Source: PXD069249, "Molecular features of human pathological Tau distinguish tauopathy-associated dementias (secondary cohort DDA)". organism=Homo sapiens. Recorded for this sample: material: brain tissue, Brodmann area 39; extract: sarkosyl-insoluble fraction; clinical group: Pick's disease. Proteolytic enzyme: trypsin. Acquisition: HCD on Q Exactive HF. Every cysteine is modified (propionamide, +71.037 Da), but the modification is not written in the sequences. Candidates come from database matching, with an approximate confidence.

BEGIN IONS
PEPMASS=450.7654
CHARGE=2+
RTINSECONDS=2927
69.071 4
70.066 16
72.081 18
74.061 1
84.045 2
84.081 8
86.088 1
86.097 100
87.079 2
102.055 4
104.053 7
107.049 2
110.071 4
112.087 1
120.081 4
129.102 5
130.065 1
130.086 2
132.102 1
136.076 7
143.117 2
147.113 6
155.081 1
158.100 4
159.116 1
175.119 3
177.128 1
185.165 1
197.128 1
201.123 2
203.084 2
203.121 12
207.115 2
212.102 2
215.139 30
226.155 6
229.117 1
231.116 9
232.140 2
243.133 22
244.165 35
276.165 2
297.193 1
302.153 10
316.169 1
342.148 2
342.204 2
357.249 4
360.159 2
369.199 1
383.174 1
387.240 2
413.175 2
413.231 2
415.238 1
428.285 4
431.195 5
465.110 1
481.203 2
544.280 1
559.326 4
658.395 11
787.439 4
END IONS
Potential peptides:
* IEVMALPK (90%)
Modifications: none; Chemical formula: C41H73N9O11S; Mass error: +1.4 ppm
Peak identities:
* 70.066 = imm. P
* 72.081 = imm. V
* 84.045 = imm. E-18
* 84.081 = imm. K-17
* 86.097 = imm. L/I
* 102.055 = imm. E
* 104.053 = imm. M
* 129.102 = y1-18
* 130.086 = y1-17
* 147.113 = y1
* 201.123 = int(EV-28)
* 203.084 = int(MA)
* 203.121 = int(VM-28)
* 215.139 = a2
* 226.155 = y2-18
* 229.117 = int(EV)
* 231.116 = int(VM)
* 243.133 = b2
* 244.165 = y2
* 302.153 = int(VMA)
* 316.169 = int(MAL)
* 342.148 = int(EVM-18)
* 342.204 = b3
* 357.249 = y3
* 360.159 = int(EVM)
* 415.238 = int(VMAL)
* 428.285 = y4
* 431.195 = int(EVMA)
* 544.280 = b5
* 559.326 = y5
* 658.395 = y6
* 787.439 = y7